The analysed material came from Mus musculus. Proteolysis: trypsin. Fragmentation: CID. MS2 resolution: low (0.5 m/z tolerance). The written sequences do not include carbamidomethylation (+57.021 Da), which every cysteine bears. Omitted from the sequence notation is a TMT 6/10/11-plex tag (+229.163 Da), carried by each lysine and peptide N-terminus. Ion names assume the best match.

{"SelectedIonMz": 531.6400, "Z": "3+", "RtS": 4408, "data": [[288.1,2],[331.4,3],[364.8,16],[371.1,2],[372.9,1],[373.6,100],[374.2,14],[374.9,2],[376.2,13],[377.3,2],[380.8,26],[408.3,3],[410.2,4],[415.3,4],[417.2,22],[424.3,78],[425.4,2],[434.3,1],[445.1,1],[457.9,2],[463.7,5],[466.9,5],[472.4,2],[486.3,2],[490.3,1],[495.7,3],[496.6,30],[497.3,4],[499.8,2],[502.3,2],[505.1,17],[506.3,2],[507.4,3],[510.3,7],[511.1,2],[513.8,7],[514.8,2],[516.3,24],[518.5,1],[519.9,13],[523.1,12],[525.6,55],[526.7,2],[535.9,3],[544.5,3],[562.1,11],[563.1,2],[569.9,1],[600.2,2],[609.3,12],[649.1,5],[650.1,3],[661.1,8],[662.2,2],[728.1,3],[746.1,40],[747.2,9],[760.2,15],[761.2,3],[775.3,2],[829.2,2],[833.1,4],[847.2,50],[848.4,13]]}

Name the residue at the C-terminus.
K, lysine.

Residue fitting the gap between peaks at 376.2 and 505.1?
The two peaks differ by 128.9; this matches glutamate (E), residue mass 129.0.

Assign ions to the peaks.
y1 at 376.2 | y2 at 505.1 | y3 at 562.1 | y4 at 649.1 | y5 at 746.1 | y5++ at 373.6 | y6++ at 417.2 | b4 at 661.1 | b5 at 760.2 | b5++ at 380.8 | b6 at 847.2 | b6++ at 424.3 | b8++ at 516.3 | b10++ at 609.3 | precursor-H2O+++ at 525.6 | y1 13C at 377.3 | y3 13C at 563.1 | b4 13C at 662.2 | y5 13C at 747.2 | b5 13C at 761.2 | b6 13C at 848.4

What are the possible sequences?
FGVQVSPSGEK
Match probability: 0.99
Other candidates: none

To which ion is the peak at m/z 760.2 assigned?
Ion: b5. m/z: 760.2. Corresponds to the first 5 residues (FGVQV), charge 1+.

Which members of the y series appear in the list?
y1, y2, y3, y4, y5 and y6.

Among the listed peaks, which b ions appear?
b4, b5, b6, b8 and b10.

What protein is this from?
NADH dehydrogenase [ubiquinone] iron-sulfur protein 6, mitochondrial (Ndufs6, P52503), residues 20 to 30.